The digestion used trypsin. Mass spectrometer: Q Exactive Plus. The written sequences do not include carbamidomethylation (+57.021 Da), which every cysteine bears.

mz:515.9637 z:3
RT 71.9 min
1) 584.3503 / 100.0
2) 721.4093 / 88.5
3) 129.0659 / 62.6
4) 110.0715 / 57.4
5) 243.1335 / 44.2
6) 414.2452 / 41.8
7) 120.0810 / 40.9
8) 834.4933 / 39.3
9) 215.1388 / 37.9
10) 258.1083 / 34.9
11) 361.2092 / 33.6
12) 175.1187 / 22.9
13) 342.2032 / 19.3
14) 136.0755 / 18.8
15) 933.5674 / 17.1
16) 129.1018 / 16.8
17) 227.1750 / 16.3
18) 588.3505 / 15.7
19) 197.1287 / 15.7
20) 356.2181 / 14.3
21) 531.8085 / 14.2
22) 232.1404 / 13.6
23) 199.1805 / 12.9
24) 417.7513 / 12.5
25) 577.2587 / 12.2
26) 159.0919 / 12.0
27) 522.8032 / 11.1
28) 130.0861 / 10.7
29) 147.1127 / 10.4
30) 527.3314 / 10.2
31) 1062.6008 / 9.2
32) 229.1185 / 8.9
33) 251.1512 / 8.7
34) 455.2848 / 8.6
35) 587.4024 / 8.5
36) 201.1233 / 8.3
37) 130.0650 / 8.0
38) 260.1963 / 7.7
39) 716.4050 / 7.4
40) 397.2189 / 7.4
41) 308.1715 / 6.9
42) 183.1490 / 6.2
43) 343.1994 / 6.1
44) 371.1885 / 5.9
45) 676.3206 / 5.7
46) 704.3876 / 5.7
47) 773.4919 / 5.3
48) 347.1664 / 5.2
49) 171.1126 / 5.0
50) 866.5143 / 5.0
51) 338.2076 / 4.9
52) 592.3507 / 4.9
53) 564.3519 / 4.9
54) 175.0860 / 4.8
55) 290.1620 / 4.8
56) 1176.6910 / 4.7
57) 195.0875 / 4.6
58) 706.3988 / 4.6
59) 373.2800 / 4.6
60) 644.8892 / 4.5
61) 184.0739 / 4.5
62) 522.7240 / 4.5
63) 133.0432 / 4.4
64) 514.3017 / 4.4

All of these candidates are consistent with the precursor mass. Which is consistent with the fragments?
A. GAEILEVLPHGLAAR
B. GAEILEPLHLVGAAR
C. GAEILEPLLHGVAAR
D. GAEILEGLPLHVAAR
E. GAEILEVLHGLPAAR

Option E, GAEILEVLHGLPAAR.

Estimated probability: 99%
Marked peaks: y6 at 584.3503, y7 at 721.4093, b2 at 129.0659, imm(H) at 110.0715, internal-EI at 243.1335, y4 at 414.2452, y8 at 834.4933, internal-EI-28 at 215.1388, b3 at 258.1083, y7^2 at 361.2092, y1 at 175.1187, internal-LEV at 342.2032, y9 at 933.5674, internal-IL at 227.1750, y11^2 at 588.3505, internal-EIL at 356.2181, y10^2 at 531.8085, internal-IL-28 at 199.1805, y8^2 at 417.7513, y10-18^2 at 522.8032, y5 at 527.3314, y10 at 1062.6008, internal-EV at 229.1185, internal-LH at 251.1512, internal-ILEV at 455.2848, internal-EV-28 at 201.1233, y4-17 at 397.2189, internal-LHG at 308.1715, a4 at 343.1994, b4 at 371.1885, y7-17 at 704.3876, internal-GL at 171.1126, internal-EIL-18 at 338.2076, internal-HG at 195.0875, y12^2 at 644.8892